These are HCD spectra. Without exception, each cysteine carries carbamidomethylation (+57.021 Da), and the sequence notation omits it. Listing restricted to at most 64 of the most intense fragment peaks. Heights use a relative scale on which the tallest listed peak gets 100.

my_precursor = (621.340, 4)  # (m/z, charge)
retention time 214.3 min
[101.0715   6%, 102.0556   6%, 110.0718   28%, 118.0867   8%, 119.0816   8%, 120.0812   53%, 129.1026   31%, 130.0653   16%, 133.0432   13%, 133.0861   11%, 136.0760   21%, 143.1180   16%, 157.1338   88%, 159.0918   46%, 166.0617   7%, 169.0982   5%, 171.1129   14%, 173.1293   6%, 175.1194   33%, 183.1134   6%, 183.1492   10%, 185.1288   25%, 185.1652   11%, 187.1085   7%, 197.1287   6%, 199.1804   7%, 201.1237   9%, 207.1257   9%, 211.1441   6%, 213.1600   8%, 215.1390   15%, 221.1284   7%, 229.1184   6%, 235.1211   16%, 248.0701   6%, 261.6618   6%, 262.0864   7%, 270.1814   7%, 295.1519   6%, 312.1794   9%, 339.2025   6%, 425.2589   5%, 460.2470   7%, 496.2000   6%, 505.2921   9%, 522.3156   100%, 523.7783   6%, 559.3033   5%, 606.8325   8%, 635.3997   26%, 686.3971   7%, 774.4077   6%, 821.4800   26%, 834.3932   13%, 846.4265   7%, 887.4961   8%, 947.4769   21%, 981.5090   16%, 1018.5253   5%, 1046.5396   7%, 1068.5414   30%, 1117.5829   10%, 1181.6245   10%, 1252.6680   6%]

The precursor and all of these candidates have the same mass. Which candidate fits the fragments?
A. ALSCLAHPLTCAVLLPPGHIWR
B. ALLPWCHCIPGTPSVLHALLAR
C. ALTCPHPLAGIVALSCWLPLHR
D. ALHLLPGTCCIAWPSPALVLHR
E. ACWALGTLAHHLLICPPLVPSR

Candidate C. Matched b and y ion counts: 2 for A, 2 for B, 13 for C, 4 for D and 1 for E.

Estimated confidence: 90%
Interpreted peaks:
522.3156	y4
157.1338	a2
159.0918	immonium W
175.1194	y1
1068.5414	y8
110.0718	immonium H
635.3997	y5
821.4800	y6
185.1288	b2
143.1180	internal GI-CO
235.1211	internal PH
981.5090	y7
215.1390	internal LT
171.1129	internal GI
133.0432	immonium C(cam)
185.1652	internal IV-CO
183.1492	internal PL-CO
1181.6245	y9
201.1237	internal LS
505.2921	y4-NH3
207.1257	internal PH-CO
312.1794	y2
213.1600	internal IV
606.8325	b12-H2O++
270.1814	internal GIV
262.0864	internal TC
173.1293	internal LS-CO
339.2025	internal PLAG
1252.6680	y10
261.6618	y4++
496.2000	internal TCPH
295.1519	y2-NH3
211.1441	internal PL
197.1287	internal LT-H2O
248.0701	internal SC
183.1134	internal LS-H2O
425.2589	y3
1018.5253	b10